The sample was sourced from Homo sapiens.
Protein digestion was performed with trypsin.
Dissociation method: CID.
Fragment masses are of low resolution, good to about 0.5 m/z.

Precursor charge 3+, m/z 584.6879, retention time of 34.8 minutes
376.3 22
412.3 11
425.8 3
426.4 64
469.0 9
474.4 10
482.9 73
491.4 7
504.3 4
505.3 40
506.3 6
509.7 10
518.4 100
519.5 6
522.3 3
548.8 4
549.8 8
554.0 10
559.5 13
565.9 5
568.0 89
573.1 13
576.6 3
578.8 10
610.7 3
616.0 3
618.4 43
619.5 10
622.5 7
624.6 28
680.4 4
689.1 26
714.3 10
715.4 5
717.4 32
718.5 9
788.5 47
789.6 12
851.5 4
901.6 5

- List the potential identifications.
  (tmt)-AEVANHLAVLEK(tmt)
Confidence in the match: 0.99

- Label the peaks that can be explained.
  376.3 y1, 412.3 b2-H2O, 426.4 b6++, 482.9 b7++, 505.3 y2, 506.3 y2 isotope, 509.7 b8-NH3++ or b8-H2O++, 518.4 b8++, 568.0 b9++, 578.8 precursor-H2O+++, 618.4 y3, 619.5 y3 isotope, 624.6 b10++, 689.1 b11++, 714.3 b5, 715.4 b5 isotope, 717.4 y4, 718.5 y4 isotope, 788.5 y5, 789.6 y5 isotope, 851.5 b6, 901.6 y6

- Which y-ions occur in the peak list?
  y1, y2, y3, y4, y5 and y6.

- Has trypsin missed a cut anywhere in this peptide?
  No, none.

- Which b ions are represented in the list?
  b5, b6, b7, b8, b9, b10 and b11.

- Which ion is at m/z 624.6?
  Peak m/z 624.6 -> b10++: the first 10 residues (AEVANHLAVL), charge 2+.